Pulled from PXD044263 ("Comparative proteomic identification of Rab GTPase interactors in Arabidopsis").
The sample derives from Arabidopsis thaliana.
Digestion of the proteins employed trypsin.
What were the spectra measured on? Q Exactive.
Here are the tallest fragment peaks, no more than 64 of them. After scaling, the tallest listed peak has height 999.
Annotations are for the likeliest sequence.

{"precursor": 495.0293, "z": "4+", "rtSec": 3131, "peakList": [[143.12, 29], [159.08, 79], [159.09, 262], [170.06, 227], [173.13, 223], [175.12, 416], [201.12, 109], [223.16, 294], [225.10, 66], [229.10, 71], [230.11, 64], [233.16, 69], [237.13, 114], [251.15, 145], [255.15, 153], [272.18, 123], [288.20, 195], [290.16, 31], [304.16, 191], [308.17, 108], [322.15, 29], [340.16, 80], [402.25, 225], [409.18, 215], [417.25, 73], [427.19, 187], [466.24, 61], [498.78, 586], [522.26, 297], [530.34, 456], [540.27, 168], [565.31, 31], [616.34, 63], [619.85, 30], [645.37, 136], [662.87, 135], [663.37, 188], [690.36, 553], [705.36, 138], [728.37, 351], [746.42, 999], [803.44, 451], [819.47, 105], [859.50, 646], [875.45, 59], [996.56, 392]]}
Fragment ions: {"y1 +R": 175.12, "y2 +L": 288.20, "y3 +N": 402.25, "y4 +K": 530.34, "y5 +D": 645.37, "y6 +T": 746.42, "y7 +I": 859.50, "y8 +H": 996.56, "y8++": 498.78, "y12++": 662.87, "y15++ +SLL": 819.47, "b3 +TTH": 340.16, "b4 +S": 427.19, "b5 +L": 540.27, "b12++": 616.34, "b3-H2O": 322.15, "b4-H2O": 409.18, "b5-H2O": 522.26, "internal SA": 159.08, "internal SL-CO": 173.13, "internal SL": 201.12, "internal HI-CO": 223.16, "internal HS": 225.10, "internal SAA": 230.11, "internal VH": 237.13, "internal HI": 251.15, "internal AVH": 308.17}
Candidates, best first:
1. TTHSLLSAAVHITDKNLR - secure, 99%
Modified residues: none | Elemental formula: C85H145N27O27 | Precursor error: +3.9 ppm | Matched intensity: 68% | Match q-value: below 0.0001 | Observed mass: 1976.088 Da | Stretches of unproven order: T1-H3, S7-V10